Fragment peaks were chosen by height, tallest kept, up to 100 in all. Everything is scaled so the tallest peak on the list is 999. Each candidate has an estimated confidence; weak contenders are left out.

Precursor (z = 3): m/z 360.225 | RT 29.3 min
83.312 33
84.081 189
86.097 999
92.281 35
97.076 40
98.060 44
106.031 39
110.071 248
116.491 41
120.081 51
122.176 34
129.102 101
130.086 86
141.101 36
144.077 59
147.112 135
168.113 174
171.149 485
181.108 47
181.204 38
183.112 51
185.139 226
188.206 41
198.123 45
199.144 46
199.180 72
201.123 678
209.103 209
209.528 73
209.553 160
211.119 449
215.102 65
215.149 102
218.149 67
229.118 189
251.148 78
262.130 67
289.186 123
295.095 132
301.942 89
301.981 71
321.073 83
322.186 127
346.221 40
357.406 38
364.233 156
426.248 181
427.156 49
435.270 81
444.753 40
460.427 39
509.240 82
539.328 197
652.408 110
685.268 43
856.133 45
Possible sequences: {"VVDLLIHAAK": "firm, 99%"}
Mods: none; Elemental formula: C50H87N13O13; Theoretical neutral mass: 1077.6546 Da; Share of listed intensity explained: 63%; Backbone bonds with an ion: 7 of 9; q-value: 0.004; Order not fixed by the main ion series: D3-L4
Annotation: 84.081: immonium K-NH3, 86.097: immonium L/I, 110.071: immonium H, 129.102: y1-H2O, 130.086: y1-NH3, 147.112: y1, 171.149: a2, 181.108: HA-CO internal, 199.144: b2, 201.123: y2-NH3, 209.103: HA internal, 215.102: VD internal, 218.149: y2, 229.118: DL internal, 251.148: IH internal, 289.186: y3, 322.186: IHA internal, 364.233: LIH internal, 426.248: y4, 435.270: LIHA internal, 539.328: y5, 652.408: y6

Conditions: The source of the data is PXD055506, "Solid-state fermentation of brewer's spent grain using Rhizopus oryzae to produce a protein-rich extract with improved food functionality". The study's record names Hordeum vulgare and Rhizopus arrhizus. Conditions of this sample: treatment: solid-state fermentation with Rhizopus oryzae. Peptides were generated by digestion with trypsin. Fragment spectra were generated by HCD and measured on Q Exactive HF.